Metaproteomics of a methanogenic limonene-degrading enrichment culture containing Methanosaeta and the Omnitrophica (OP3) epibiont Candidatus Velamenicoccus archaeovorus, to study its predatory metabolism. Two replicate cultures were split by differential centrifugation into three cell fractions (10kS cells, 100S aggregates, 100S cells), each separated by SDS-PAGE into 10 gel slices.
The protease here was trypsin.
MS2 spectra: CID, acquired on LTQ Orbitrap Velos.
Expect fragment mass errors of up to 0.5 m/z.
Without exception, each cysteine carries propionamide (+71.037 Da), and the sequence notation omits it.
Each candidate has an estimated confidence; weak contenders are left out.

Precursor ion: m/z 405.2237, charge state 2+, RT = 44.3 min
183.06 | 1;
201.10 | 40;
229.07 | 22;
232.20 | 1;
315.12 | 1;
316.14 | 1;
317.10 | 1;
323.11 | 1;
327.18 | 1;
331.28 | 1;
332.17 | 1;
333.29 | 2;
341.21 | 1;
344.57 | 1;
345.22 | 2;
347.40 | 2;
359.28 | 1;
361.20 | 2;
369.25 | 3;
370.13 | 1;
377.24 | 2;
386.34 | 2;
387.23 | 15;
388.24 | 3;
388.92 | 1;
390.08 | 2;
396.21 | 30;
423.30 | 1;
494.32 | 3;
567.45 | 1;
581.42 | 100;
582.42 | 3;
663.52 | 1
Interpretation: DISAYLK
Chance of being right: 98%
Modifications: none | Formula: C37H60N8O12 | Precursor mass error: -0.3 ppm | Share of listed intensity explained: 86% | Cleavages seen: 3 of 6 | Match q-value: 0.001 | Observed mass: 808.433 Da
Ion assignments: a(2) (201.10) | b(2) (229.07) | b(4)-H2O (369.25) | b(4) (387.23) | b(4) iso1 (388.24) | prec-H2O(2+) (396.21) | y(4) (494.32) | y(5) (581.42) | y(5) iso1 (582.42)